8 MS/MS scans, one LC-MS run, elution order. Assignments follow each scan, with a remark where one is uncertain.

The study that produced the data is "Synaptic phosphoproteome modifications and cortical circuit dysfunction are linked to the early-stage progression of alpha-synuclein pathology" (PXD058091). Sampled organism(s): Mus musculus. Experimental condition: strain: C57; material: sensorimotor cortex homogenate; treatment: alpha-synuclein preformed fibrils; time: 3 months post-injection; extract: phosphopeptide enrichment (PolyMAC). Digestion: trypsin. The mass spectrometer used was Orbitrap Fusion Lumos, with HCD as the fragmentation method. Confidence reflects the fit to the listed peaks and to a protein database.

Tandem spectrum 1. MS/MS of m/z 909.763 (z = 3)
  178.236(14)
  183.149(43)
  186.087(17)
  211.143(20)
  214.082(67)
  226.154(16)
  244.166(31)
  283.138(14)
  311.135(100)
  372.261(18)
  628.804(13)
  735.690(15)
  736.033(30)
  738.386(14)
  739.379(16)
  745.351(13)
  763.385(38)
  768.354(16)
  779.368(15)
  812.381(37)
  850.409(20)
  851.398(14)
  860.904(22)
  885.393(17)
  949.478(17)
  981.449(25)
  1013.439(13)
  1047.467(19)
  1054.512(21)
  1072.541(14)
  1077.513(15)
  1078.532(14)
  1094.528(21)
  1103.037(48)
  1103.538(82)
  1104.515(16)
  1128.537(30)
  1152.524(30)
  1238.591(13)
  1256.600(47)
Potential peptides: unidentified

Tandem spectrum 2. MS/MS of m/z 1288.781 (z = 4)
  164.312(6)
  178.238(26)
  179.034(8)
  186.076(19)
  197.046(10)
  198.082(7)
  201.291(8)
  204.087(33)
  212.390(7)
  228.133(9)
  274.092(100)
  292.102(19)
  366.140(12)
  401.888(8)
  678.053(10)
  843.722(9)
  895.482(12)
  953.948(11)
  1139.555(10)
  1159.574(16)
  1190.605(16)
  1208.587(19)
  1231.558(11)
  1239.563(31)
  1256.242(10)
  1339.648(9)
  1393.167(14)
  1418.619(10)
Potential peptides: unknown

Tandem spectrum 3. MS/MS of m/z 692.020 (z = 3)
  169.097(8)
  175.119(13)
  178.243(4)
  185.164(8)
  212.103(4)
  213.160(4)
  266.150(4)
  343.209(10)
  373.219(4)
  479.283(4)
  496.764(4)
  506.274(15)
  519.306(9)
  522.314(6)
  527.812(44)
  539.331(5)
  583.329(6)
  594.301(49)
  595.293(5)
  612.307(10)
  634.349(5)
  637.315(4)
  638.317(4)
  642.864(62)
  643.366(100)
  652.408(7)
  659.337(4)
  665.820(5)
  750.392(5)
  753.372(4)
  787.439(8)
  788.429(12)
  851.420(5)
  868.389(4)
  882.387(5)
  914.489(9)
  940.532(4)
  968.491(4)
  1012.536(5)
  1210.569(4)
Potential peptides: no peptide assigned

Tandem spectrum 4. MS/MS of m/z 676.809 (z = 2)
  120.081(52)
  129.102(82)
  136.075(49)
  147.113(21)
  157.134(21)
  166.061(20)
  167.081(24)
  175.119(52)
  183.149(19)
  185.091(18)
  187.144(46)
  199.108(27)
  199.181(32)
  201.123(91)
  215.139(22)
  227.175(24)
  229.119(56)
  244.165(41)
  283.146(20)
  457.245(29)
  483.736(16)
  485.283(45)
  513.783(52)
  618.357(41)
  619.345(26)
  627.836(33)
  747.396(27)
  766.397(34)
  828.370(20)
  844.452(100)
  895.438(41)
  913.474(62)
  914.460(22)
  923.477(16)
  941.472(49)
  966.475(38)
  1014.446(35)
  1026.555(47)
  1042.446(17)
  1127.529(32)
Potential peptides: not identified

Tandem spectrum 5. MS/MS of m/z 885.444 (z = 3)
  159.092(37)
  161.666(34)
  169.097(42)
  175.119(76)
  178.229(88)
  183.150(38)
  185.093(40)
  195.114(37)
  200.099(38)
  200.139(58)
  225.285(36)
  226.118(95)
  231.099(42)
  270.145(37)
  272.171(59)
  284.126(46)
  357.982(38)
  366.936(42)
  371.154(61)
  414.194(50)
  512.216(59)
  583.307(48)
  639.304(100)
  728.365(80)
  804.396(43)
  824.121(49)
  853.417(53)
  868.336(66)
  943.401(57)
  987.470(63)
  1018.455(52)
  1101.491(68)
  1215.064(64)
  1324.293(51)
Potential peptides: no confident match

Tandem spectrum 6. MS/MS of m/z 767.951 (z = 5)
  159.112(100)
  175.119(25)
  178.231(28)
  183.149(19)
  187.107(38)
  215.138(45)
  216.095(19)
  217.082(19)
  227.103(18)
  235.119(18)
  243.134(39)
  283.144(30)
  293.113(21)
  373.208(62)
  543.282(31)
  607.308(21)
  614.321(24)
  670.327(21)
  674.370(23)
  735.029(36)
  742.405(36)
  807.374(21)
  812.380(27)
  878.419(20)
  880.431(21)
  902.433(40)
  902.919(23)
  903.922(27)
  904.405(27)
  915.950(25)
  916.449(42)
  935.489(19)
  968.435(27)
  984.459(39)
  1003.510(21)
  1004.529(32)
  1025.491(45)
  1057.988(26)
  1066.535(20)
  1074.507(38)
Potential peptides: no peptide assigned

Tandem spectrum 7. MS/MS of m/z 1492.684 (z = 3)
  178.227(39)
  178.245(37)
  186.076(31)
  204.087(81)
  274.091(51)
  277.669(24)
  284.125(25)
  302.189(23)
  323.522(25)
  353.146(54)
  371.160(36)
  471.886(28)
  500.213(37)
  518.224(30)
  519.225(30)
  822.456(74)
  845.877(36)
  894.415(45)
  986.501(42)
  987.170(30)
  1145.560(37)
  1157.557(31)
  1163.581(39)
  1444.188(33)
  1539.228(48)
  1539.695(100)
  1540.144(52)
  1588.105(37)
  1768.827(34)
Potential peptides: no reliable match

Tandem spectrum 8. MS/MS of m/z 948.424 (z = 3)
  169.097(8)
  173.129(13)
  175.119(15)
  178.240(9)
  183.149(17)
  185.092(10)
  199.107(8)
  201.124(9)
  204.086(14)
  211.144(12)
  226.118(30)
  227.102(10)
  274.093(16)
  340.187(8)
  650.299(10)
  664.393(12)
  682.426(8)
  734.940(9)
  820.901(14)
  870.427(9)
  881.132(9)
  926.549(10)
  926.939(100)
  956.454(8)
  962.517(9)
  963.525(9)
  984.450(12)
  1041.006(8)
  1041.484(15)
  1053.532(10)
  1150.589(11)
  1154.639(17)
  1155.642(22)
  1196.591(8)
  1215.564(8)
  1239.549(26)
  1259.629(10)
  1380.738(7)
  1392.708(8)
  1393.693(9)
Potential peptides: not identified